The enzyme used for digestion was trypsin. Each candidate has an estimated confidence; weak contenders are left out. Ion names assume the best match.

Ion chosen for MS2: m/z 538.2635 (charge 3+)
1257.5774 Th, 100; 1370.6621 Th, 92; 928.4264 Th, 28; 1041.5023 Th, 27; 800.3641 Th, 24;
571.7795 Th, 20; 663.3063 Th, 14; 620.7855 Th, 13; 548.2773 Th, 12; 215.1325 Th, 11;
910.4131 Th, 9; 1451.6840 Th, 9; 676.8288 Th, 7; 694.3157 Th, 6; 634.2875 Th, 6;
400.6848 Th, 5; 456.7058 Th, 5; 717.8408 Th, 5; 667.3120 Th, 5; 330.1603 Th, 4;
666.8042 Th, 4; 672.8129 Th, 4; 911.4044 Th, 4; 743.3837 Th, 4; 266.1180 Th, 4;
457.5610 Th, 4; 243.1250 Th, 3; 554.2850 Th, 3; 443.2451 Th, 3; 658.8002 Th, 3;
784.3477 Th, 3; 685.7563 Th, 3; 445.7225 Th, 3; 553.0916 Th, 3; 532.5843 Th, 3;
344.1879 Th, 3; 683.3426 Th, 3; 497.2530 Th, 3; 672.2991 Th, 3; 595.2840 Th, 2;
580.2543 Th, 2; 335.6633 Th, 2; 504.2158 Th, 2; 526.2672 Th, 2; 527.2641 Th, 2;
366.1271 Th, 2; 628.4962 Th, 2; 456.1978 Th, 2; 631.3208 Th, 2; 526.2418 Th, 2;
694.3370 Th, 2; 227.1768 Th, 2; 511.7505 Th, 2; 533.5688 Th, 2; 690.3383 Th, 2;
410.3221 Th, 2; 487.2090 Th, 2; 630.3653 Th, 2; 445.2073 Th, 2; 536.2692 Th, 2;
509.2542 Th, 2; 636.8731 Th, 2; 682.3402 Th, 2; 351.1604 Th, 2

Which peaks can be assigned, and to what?
548.2773 (y4) | 663.3063 (y5) | 800.3641 (y6) | 400.6848 (y6(2+)) | 928.4264 (y7) | 1041.5023 (y8) | 571.7795 (y9(2+)) | 1257.5774 (y10) | 1370.6621 (y11) | 457.5610 (y11(3+)) | 910.4131 (y7-H2O) | 911.4044 (y7-NH3) | 456.1978 (y7-NH3(2+)) | 620.7855 (y10-NH3(2+)) | 676.8288 (y11-H2O(2+)) | 532.5843 (precursor-NH3(3+)) | 330.1603 (internal LDT) | 443.2451 (internal LLDT)

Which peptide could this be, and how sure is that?
ELLDTIQHDMLER
Probability: 99%